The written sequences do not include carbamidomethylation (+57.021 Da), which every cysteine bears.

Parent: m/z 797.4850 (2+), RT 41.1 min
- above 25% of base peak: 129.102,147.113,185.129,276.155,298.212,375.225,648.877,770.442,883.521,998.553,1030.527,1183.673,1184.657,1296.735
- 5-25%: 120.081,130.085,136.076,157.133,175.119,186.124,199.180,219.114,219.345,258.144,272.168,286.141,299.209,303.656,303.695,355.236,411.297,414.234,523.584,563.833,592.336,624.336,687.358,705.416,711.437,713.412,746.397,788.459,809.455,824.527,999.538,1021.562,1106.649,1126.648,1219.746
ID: ALLLGKDIGPQIVEK (high)
Mods: none; Elemental formula: C73H128N18O21; Calculated mass: 1592.9501 Da; Mass error: +3.3 ppm; Matched intensity: 75%; Precursor neutral mass: 1592.955 Da; Order taken from the database: A1-L2, P10-Q11
Peak identities: y1 = 147.113; y2 = 276.155; y3 = 375.225; y6 = 713.412; y7 = 770.442; y8 = 883.521; y9 = 998.553; y10 = 1126.648; y10(2+) = 563.833; y11 = 1183.673; y11(2+) = 592.336; y12 = 1296.735; y12(2+) = 648.877; y13(2+) = 705.416; b2 = 185.129; b3 = 298.212; b4 = 411.297; b7 = 711.437; b8 = 824.527; b11 = 1106.649; b12 = 1219.746; y1-18 = 129.102; y1-17 = 130.085; y2-18 = 258.144; a2 = 157.133; int GK = 186.124; int DIG = 286.141; int LGK = 299.209; int LGKD = 414.234

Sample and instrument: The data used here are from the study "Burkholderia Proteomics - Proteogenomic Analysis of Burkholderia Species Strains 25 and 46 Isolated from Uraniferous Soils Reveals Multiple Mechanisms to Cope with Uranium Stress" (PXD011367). The material is from Burkholderia sp. H5.7(2011). Conditions of this sample: strain: SRS-46; genome: SAMN08567954; material: cells; treatment: uranyl nitrate; dose: 1000 µM uranium; time: 1 day; medium: 4 M medium with 0.04% yeast extract. enzyme=trypsin. Run on Q Exactive.